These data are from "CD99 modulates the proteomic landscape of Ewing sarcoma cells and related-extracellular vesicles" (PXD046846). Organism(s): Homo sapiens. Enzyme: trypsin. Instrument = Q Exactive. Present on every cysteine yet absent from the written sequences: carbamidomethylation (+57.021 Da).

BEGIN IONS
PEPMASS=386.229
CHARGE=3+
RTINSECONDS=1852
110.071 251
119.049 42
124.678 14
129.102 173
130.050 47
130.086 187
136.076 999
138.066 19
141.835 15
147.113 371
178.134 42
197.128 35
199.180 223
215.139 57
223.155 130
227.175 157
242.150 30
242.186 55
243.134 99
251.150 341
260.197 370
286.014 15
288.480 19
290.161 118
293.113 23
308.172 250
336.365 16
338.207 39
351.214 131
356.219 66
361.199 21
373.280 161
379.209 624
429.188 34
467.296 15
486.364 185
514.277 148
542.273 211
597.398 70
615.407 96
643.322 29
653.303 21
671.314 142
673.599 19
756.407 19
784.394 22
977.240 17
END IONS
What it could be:
* HLGAYELLLK, 0.99
Protein's organism: Bos taurus
Order not shown by the fragments: H1-L2
Matched peaks: 136.08: imm. Y; 379.21: b4; 147.11: y1; 260.20: y2; 251.15: b2; 110.07: imm. H; 308.17: b3; 199.18: int LL-CO; 542.27: b5; 130.09: y1-NH3; 486.36: y4; 129.10: y1-H2O; 373.28: y3; 227.18: int LL; 514.28: a5; 671.31: b6; 351.21: a4; 223.16: a2; 290.16: b3-H2O; 243.13: int EL; 615.41: y5; 597.40: y5-H2O; 356.22: int ELL; 215.14: int EL-CO; 242.19: y2-H2O; 338.21: int ELL-H2O; 242.15: int LGA; 643.32: a6; 293.11: int YE; 784.39: b7; 653.30: b6-H2O; 361.20: b4-H2O; 756.41: a7